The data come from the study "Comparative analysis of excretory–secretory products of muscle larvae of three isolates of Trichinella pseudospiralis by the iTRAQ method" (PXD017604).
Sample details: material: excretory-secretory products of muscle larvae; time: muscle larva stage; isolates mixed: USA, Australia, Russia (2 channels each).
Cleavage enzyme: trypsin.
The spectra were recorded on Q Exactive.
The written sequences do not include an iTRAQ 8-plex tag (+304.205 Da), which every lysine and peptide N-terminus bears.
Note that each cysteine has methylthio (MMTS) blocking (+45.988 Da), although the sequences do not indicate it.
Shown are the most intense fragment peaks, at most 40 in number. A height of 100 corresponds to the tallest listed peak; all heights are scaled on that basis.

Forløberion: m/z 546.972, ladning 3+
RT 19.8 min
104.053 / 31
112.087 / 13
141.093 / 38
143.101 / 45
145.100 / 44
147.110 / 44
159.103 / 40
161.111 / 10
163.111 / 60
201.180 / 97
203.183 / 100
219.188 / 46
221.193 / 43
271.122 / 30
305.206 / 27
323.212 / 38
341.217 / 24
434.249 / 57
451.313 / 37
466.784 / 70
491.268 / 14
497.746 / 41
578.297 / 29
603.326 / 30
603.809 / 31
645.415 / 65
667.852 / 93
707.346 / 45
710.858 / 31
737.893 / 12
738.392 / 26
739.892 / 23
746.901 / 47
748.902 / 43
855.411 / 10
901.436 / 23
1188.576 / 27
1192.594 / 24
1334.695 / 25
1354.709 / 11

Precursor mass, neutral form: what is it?
Using (m/z − 1.00728) × 3, the mass is 1637.894 Da.

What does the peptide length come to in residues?
9 residues long.

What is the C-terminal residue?
That is lysine (K).

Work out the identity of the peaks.
mz,ion
451.313,y1 +K
645.415,y3 +PP
323.212,y3++
466.784,y5++ +MR
603.326,y8++ +GSE
434.249,b1 +E
491.268,b2 +G
578.297,b3 +S
707.346,b4 +E
497.746,b6++ +MR
1188.576,b8 +PP
104.053,Imm-M
305.206,whole tag

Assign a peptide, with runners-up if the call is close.
EGSEMRPPK
Estimated probability: 0.95
Alternatives: none

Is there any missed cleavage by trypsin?
Zero missed sites.